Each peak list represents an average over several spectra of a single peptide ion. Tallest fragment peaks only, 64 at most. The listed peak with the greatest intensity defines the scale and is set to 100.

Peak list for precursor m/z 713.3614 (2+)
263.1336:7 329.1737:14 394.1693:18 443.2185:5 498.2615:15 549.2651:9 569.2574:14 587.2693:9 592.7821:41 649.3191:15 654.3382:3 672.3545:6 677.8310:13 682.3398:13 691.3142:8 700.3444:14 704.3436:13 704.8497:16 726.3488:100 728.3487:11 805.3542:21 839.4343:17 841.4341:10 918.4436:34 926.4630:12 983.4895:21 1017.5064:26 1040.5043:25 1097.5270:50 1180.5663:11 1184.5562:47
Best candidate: AGISGGGSLPMHVDK (0.99)
PTMs: none; Bond coverage: 10 of 14; Residues the ladder does not order: P10-M11, H12-K15
Assigned peaks:
726.35 y(6)
1097.53 y(11)
1184.56 y(12)
592.78 y(12)++
1040.50 y(10)
983.49 y(9)
839.43 y(7)
704.85 precursor-H2O++ M+1
649.32 y(13)++
498.26 y(4)
329.17 b(4)
569.26 b(8)-H2O
700.34 b(9)
682.34 b(9)-H2O
704.34 precursor-H2O++
677.83 y(14)++
926.46 y(8)
587.27 b(8)
549.27 y(11)++
672.35 a(9)
443.22 b(6)

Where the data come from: The sample was taken from Zea mays. How were the ions fragmented? By CID.